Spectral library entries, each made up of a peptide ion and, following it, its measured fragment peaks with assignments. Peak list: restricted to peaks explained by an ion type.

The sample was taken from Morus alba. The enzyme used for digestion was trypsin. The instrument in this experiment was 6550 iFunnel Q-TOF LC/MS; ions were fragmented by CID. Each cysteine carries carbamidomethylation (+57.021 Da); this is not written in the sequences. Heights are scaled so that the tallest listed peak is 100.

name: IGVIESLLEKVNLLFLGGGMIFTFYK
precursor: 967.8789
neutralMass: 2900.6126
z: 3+
mass: [72.080, 86.096, 120.080, 136.074, 171.112, 261.158, 270.180, 383.265, 455.295, 457.244, 512.307, 558.293, 599.337, 648.384, 648.885, 704.920, 705.366, 712.421, 761.464, 949.471, 954.540, 1006.500, 1063.520, 1095.601, 1120.547, 1233.634, 1295.735, 1380.698]
relInt: [33.5, 100.0, 18.7, 13.2, 10.6, 14.0, 20.7, 8.8, 9.3, 23.0, 16.7, 11.4, 9.9, 18.1, 20.2, 18.4, 8.9, 9.4, 15.6, 13.6, 17.0, 14.8, 26.2, 14.1, 62.3, 34.3, 9.6, 18.0]
ann: ["imm(V)", "imm(L/I)", "imm(F)", "imm(Y)", "b2", "int(LF)", "b3", "b4", "int(KVNL)", "y3", "b5", "y4", "b6", "b12 2+", "b12 2+ 13C", "b13 2+", "y5", "b7", "b14 2+", "y7", "b9", "y8", "y9", "y19 2+", "y10", "y11", "b12", "y12"]
ID confidence: 99%